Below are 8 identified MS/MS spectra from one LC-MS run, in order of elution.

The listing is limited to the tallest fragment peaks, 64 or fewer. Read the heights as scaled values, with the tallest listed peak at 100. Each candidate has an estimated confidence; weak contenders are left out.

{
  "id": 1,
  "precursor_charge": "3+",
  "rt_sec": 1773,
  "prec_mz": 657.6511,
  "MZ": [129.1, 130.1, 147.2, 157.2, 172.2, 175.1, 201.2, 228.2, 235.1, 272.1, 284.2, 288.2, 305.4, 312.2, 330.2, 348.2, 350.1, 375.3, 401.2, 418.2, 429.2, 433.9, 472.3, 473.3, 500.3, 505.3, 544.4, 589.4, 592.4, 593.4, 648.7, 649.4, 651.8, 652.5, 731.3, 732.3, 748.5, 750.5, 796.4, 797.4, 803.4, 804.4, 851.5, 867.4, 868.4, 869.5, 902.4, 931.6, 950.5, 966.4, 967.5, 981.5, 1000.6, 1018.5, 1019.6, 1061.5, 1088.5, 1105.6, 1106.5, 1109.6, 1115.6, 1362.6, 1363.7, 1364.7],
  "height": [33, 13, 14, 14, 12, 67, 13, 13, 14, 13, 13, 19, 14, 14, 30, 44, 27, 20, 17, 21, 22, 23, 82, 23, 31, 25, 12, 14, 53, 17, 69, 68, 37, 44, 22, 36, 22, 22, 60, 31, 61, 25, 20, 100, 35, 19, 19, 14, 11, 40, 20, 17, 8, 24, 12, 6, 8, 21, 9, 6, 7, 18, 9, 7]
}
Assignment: RMLVQCMQDQEHPSIR
Certainty: fairly high, 90%
Source protein: Importin-5 (IPO5, O00410)
Protein's organism: Homo sapiens
Measured neutral mass: 1969.931 Da
Peak annotations: 175.1 y1, 375.3 y3, 472.3 y4, 305.4 y5++, 433.9 y7++, 981.5 y8, 1109.6 y9, 401.2 b3, 201.2 b3++, 500.3 b4, 731.3 b6, 1105.6 b9, 1362.6 b11, 750.5 b12++, 157.2 y1-H2O, 592.4 y5-NH3, 1088.5 b9-NH3, 544.4 b9-H2O++, 129.1 a1, 288.2 y2 or b2, 651.8 prec-H2O+++, 473.3 y4 iso1, 593.4 y5-NH3 iso1, 1106.5 b9 iso1, 1363.7 b11 iso1

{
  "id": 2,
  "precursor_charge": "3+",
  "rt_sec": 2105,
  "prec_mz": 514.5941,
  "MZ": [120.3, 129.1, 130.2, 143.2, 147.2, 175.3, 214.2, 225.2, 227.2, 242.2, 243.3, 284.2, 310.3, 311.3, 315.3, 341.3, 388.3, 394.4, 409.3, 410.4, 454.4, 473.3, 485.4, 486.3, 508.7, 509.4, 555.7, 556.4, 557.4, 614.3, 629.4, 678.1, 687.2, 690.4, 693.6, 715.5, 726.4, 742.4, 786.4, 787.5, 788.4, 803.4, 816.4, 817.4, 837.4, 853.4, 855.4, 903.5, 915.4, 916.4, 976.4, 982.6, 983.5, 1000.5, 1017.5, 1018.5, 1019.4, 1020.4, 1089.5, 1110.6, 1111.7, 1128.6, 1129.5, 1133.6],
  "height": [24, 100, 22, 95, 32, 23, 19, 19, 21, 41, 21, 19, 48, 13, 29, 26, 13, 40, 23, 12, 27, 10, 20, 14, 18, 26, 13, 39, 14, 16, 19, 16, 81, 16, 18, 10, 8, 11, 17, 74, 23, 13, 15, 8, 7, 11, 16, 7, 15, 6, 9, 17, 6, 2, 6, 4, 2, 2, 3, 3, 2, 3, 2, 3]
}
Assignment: LKGPEGGSEMFVYK
Certainty: high, 99%
Matched intensity: 38%
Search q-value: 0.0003
Source protein: Rho guanine nucleotide exchange factor 40 (ARHGEF40, Q8TER5)
Protein's organism: Homo sapiens
Measured neutral mass: 1540.760 Da
Peak annotations: 147.2 y1, 310.3 y2, 409.3 y3, 556.4 y4, 816.4 y6, 903.5 y7, 1017.5 y9, 509.4 y9++, 242.2 b2, 726.4 b8, 855.4 b9, 1133.6 b11, 129.1 y1-H2O, 1000.5 y9-NH3, 1128.6 y10-H2O, 225.2 b2-NH3, 837.4 b9-H2O, 214.2 a2, 508.7 prec-H2O+++, 120.3 imm F, 557.4 y4 iso1, 817.4 y6 iso1, 1018.5 y9 iso1, 1129.5 y10-H2O iso1

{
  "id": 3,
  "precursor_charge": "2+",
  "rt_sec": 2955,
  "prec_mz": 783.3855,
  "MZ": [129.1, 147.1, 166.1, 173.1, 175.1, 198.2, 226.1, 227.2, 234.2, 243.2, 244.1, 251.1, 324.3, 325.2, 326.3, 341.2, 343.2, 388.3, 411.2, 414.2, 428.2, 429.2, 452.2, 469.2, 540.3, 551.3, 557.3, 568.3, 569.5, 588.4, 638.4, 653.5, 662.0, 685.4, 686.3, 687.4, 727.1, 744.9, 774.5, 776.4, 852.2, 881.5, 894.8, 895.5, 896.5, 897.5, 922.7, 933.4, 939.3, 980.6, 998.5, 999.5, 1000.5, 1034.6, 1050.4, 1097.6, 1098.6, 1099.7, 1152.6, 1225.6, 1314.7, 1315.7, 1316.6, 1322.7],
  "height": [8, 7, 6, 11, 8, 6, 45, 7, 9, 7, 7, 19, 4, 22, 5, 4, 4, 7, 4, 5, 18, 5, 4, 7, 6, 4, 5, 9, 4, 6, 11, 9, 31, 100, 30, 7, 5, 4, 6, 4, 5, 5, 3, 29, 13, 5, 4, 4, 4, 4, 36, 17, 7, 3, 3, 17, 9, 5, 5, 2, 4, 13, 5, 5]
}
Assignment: DGAPQVCPIPPEQSK
Certainty: fairly high, 90%
Source protein: Serine/threonine-protein kinase MRCK beta (CDC42BPB, Q9Y5S2)
Protein's organism: Homo sapiens
Measured neutral mass: 1564.756 Da
Peak annotations: 147.1 y1, 234.2 y2, 588.4 y5, 685.4 y6, 895.5 y8, 998.5 y9, 1097.6 y10, 1225.6 y11, 1322.7 y12, 662.0 y12++, 173.1 b2, 244.1 b3, 341.2 b4, 469.2 b5, 568.3 b6, 881.5 b9, 129.1 y1-H2O, 980.6 y9-H2O, 226.1 b3-H2O, 452.2 b5-NH3, 551.3 b6-NH3, 1314.7 b13-H2O, 1315.7 b13-NH3, 774.5 prec-H2O++, 686.3 y6 iso1, 896.5 y8 iso1, 999.5 y9 iso1, 1098.6 y10 iso1, 1316.6 b13-NH3 iso1

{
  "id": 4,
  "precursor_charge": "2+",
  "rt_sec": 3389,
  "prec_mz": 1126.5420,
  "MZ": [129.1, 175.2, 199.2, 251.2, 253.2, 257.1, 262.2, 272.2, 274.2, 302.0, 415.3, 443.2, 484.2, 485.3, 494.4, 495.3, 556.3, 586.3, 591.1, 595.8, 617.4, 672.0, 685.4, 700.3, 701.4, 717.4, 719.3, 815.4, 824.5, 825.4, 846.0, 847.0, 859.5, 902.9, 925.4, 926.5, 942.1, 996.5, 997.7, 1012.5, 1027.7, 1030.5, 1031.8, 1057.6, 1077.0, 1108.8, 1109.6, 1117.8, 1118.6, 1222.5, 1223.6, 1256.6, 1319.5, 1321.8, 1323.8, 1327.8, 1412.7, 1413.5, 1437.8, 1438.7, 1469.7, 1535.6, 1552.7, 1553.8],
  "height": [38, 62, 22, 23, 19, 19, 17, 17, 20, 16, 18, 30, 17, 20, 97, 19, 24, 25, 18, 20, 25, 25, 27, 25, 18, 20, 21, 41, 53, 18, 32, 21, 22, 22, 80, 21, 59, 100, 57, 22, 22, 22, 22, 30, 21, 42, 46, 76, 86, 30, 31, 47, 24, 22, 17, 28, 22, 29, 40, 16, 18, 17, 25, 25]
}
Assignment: VVCFNHDNTLLATGGTDGYVR
Certainty: fairly high, 90%
Source protein: Guanine nucleotide-exchange factor SEC12 (PREB, Q9HCU5)
Protein's organism: Homo sapiens
Measured neutral mass: 2251.069 Da
Peak annotations: 175.2 y1, 494.4 y4, 824.5 y8, 925.4 y9, 996.5 y10, 1109.6 y11, 1222.5 y12, 1323.8 y13, 1437.8 y14, 719.3 y14++, 1552.7 y15, 1027.7 y19++, 1077.0 y20++, 199.2 b2, 302.0 b3, 700.3 b6, 815.4 b7, 1030.5 b9, 1256.6 b11, 1327.8 b12, 257.1 y2-NH3, 1012.5 b9-H2O, 274.2 y2 or a3, 1117.8 prec-H2O++, 495.3 y4 iso1, 825.4 y8 iso1, 926.5 y9 iso1, 1438.7 y14 iso1, 1553.8 y15 iso1

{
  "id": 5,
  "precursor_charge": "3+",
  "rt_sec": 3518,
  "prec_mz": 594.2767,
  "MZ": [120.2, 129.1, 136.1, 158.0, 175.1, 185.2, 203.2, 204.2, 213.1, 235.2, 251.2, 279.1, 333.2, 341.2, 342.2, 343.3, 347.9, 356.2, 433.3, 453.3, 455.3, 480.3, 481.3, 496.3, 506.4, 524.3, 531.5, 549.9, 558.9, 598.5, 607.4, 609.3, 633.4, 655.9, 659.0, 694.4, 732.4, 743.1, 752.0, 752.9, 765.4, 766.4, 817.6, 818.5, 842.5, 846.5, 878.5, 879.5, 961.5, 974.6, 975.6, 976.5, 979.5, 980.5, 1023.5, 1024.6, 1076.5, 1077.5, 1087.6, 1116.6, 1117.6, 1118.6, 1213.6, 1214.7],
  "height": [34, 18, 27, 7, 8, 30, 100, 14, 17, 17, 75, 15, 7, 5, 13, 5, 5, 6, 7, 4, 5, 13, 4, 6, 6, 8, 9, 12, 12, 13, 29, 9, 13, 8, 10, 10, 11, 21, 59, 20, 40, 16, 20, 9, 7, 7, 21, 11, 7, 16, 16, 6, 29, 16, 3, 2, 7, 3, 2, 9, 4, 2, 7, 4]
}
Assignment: FMADCPHTIGVEFGTR
Certainty: fairly high, 90%
Source protein: Ras-related protein Rab-14 (RAB14, P61106)
Protein's organism: Homo sapiens
Measured neutral mass: 1779.808 Da
Peak annotations: 175.1 y1, 333.2 y3, 480.3 y4, 609.3 y5, 765.4 y7, 878.5 y8, 979.5 y9, 1116.6 y10, 558.9 y10++, 1213.6 y11, 607.4 y11++, 659.0 y12++, 752.0 y14++, 817.6 y15++, 279.1 b2, 961.5 y9-H2O, 549.9 y10-H2O++, 598.5 y11-H2O++, 743.1 y14-H2O++, 251.2 a2, 120.2 imm F, 766.4 y7 iso1, 879.5 y8 iso1, 980.5 y9 iso1, 1117.6 y10 iso1, 1214.7 y11 iso1

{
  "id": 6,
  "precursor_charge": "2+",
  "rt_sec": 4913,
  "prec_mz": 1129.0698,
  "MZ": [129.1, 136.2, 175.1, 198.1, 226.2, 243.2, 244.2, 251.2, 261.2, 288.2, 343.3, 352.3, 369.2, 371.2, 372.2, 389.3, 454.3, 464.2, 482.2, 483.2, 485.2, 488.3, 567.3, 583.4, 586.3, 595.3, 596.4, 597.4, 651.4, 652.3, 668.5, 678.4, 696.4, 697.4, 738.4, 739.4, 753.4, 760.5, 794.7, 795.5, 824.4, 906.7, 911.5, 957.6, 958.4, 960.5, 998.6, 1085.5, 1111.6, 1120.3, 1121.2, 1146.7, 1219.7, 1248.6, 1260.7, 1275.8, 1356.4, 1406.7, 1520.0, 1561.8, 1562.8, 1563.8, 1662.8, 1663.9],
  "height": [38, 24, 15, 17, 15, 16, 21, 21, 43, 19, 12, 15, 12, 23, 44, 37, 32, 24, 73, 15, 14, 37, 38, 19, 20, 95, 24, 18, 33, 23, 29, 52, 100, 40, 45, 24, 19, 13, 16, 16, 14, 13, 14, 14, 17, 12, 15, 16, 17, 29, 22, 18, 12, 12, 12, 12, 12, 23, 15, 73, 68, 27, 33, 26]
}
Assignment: LSGSHLTPLCYSFISYVQNK
Certainty: fairly high, 90%
Source protein: Fanconi anemia group I protein (FANCI, Q9NVI1)
Protein's organism: Homo sapiens
Measured neutral mass: 2256.125 Da
Peak annotations: 261.2 y2, 389.3 y3, 488.3 y4, 651.4 y5, 738.4 y6, 998.6 y8, 1085.5 y9, 1248.6 y10, 1561.8 y13, 1662.8 y14, 482.2 b5, 595.3 b6, 696.4 b7, 1406.7 b13, 760.5 b14++, 129.1 y1-H2O, 243.2 y2-H2O, 244.2 y2-NH3, 371.2 y3-H2O, 372.2 y3-NH3, 464.2 b5-H2O, 678.4 b7-H2O, 454.3 a5, 567.3 a6, 668.5 a7, 1120.3 prec-H2O++, 136.2 imm Y, 483.2 b5 iso1, 596.4 b6 iso1, 697.4 b7 iso1, 739.4 y6 iso1, 1562.8 y13 iso1, 1663.9 y14 iso1

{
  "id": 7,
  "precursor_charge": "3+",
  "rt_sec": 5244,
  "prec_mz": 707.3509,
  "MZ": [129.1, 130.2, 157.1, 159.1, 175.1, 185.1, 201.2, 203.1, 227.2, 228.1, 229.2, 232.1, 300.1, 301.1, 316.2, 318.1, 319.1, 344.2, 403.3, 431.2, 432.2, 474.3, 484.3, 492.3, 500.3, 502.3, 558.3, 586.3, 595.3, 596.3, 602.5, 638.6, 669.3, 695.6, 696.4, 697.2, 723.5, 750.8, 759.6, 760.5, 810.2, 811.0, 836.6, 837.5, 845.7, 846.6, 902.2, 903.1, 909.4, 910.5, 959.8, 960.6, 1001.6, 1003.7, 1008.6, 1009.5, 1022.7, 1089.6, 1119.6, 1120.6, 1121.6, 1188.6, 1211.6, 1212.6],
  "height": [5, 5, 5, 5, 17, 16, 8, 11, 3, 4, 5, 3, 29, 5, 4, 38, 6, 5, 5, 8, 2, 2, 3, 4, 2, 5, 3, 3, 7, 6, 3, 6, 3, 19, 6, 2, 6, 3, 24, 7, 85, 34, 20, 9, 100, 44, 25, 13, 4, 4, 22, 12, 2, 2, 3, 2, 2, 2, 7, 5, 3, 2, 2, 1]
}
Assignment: DSDLATQNRPLWQCFLGR
Certainty: fairly high, 90%
Source protein: Sister chromatid cohesion protein PDS5 homolog A (PDS5A, Q29RF7)
Protein's organism: Homo sapiens
Measured neutral mass: 2119.031 Da
Peak annotations: 175.1 y1, 232.1 y2, 492.3 y4, 595.3 y5, 723.5 y6, 909.4 y7, 1022.7 y8, 1119.6 y9, 638.6 y10++, 695.6 y11++, 759.6 y12++, 810.2 y13++, 845.7 y14++, 902.2 y15++, 959.8 y16++, 203.1 b2, 318.1 b3, 431.2 b4, 502.3 b5, 1001.6 b9, 1211.6 b11, 836.6 y14-H2O++, 185.1 b2-H2O, 300.1 b3-H2O, 484.3 b5-H2O, 403.3 a4, 159.1 imm W, 432.2 b4 iso1, 1120.6 y9 iso1, 1212.6 b11 iso1

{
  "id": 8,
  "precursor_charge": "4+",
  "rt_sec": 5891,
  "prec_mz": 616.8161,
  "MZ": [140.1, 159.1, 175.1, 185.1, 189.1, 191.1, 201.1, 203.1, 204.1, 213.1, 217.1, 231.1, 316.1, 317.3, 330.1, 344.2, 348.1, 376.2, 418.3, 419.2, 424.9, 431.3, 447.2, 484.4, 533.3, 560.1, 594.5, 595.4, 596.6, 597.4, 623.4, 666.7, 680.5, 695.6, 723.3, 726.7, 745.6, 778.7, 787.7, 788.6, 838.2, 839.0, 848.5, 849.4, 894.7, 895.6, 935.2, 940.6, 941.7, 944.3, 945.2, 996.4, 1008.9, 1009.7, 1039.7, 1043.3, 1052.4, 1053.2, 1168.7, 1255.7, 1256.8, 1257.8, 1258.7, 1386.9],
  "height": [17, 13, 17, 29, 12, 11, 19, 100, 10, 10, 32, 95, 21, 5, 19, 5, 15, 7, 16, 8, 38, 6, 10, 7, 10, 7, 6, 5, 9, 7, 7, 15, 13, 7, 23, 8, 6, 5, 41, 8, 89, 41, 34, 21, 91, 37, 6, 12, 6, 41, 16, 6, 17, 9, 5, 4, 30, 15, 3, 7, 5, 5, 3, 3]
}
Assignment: TEMSEVLTEILRVDPAFDKDR
Certainty: high, 99%
Matched intensity: 61%
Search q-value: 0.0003
Source protein: Mitochondrial import inner membrane translocase subunit TIM44 (TIMM44, O43615)
Protein's organism: Homo sapiens
Measured neutral mass: 2463.235 Da
Peak annotations: 175.1 y1, 418.3 y3, 533.3 y4, 680.5 y5, 376.2 y6++, 848.5 y7, 424.9 y7++, 666.7 y11++, 723.3 y12++, 787.7 y13++, 838.2 y14++, 894.7 y15++, 944.3 y16++, 1008.9 y17++, 1052.4 y18++, 745.6 y19+++, 231.1 b2, 935.2 y16-H2O++, 213.1 b2-H2O, 344.2 b3-H2O, 431.3 b4-H2O, 560.1 b5-H2O, 203.1 a2, 849.4 y7 iso1

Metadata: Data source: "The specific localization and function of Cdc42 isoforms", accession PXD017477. The sample comes from Homo sapiens. Sample details: strain: HEK; material: cell lysate; extract: GFP-Trap immunoprecipitation, on-bead trypsin/LysC digest; time: 2 days after transfection. The digestion used trypsin. Which instrument and fragmentation? Orbitrap Fusion and HCD. Expect fragment mass errors of up to 0.5 m/z.